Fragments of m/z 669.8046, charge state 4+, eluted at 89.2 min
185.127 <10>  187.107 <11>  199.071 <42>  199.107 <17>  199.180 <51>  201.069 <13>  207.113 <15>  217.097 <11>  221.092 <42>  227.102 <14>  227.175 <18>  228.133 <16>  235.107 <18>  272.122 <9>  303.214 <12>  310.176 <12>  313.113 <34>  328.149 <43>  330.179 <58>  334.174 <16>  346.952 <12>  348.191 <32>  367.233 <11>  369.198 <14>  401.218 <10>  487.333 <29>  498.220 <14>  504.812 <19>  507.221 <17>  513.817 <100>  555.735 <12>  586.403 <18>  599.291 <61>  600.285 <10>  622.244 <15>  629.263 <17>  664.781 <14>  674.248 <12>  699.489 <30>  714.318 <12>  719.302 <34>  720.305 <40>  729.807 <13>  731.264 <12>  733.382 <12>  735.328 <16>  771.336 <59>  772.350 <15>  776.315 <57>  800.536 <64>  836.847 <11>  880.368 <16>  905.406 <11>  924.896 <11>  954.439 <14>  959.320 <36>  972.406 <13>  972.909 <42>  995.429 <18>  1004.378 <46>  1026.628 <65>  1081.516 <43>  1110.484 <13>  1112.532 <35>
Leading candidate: FSIIAGGSPSSSQEAFDSHGN[Deamidated]TEHGR
Estimated probability: 0.98
PTMs: deamidation on N21; Chemical formula: C112H166N34O43; Monoisotopic mass: 2675.1848 Da; Intensity explained: 28%; Source protein: Vacuolar zinc transporter ZRC1 (ZRC1, P20107); Location: 386-411; Measured neutral mass: 2675.189 Da; Order taken from the database: F1-S2, I4-S8, P9-S10, S12-E14, S18-H19, T22-E23, H24-R26
Fragment annotation: 207.11 [a(2)+] | 217.10 [b(2)-H2O+] | 235.11 [b(2)+] | 272.12 [internal-SPS] | 330.18 [b(3)-H2O+] | 348.19 [b(3)+] | 369.20 [y(3)+] | 498.22 [y(9)++] | 555.74 [y(10)++] | 599.29 [y(5)+] | 629.26 [y(11)++] | 664.78 [y(12)++] | 714.32 [y(6)+] | 720.31 [y(13)-H2O++] | 733.38 [b(8)+] | 771.34 [y(7)+] | 836.85 [y(15)++] | 880.37 [y(16)++] | 972.41 [y(18)++] | 995.43 [y(9)+]

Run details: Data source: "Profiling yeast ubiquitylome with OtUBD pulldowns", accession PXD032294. The sample under study is from Saccharomyces cerevisiae. Experimental condition: material: whole cell lysate, affinity pulldown eluate; medium: YPD; time: mid-exponential phase. Cleavage enzyme: trypsin. Tandem mass spectra were obtained on Q Exactive.